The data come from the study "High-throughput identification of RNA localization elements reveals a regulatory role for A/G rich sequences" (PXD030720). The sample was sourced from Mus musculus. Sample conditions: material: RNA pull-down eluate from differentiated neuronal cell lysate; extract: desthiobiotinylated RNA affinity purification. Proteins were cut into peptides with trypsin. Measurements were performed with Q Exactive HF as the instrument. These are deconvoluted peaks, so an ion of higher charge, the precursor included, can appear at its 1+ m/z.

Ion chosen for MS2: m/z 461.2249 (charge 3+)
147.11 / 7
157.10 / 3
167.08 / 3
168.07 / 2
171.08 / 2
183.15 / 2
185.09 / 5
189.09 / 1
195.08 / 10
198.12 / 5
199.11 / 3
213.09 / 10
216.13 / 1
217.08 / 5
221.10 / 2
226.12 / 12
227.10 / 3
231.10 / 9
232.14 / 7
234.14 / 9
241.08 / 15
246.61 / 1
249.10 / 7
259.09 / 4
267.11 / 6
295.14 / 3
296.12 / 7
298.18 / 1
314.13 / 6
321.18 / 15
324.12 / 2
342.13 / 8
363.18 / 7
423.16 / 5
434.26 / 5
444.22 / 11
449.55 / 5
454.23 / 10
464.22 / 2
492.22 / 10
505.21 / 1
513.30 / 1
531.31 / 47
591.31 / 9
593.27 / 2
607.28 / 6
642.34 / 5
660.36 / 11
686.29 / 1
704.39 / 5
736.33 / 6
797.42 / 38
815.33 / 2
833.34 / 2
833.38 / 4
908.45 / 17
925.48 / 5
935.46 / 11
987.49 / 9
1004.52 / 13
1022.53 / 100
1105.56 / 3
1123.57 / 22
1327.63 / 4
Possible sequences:
1. EETPQHEPLSSK - 99%
Monoisotopic mass: 1380.6521 Da | Explained intensity: 73% | Cleavages seen: 10 of 11 | Source protein: tRNA-splicing endonuclease subunit Sen2 (Tsen2, Q6P7W5) | Position in protein: 145-156 | Organism: Mus musculus | Measured neutral mass: 1380.653 Da | Order taken from the database: none
Assignments:
147.11 / 7 = y1
157.10 / 3 = ?
167.08 / 3 = ?
168.07 / 2 = ?
171.08 / 2 = ?
183.15 / 2 = ?
185.09 / 5 = ?
189.09 / 1 = ?
195.08 / 10 = ?
198.12 / 5 = int. PQ-CO
199.11 / 3 = int. TP
213.09 / 10 = ?
216.13 / 1 = y2-H2O
217.08 / 5 = ?
221.10 / 2 = ?
226.12 / 12 = int. PQ
227.10 / 3 = int. EP
231.10 / 9 = a2
232.14 / 7 = ?
234.14 / 9 = y2
241.08 / 15 = b2-H2O
246.61 / 1 = ?
249.10 / 7 = int. HE-H2O
259.09 / 4 = b2
267.11 / 6 = int. HE
295.14 / 3 = ?
296.12 / 7 = ?
298.18 / 1 = int. PLS
314.13 / 6 = ?
321.18 / 15 = y3
324.12 / 2 = ?
342.13 / 8 = b3-H2O
363.18 / 7 = int. PQH
423.16 / 5 = ?
434.26 / 5 = y4
444.22 / 11 = ?
449.55 / 5 = ?
454.23 / 10 = y8-H2O 2+
464.22 / 2 = int. TPQH
492.22 / 10 = int. PQHE
505.21 / 1 = ?
513.30 / 1 = y5-H2O
531.31 / 47 = y5
591.31 / 9 = ?
593.27 / 2 = ?
607.28 / 6 = ?
642.34 / 5 = y6-H2O
660.36 / 11 = y6
686.29 / 1 = ?
704.39 / 5 = ?
736.33 / 6 = ?
797.42 / 38 = y7
815.33 / 2 = ?
833.34 / 2 = b7-H2O
833.38 / 4 = ?
908.45 / 17 = y8-NH3
925.48 / 5 = y8
935.46 / 11 = ?
987.49 / 9 = ?
1004.52 / 13 = y9-H2O
1022.53 / 100 = y9
1105.56 / 3 = y10-H2O
1123.57 / 22 = y10
1327.63 / 4 = ?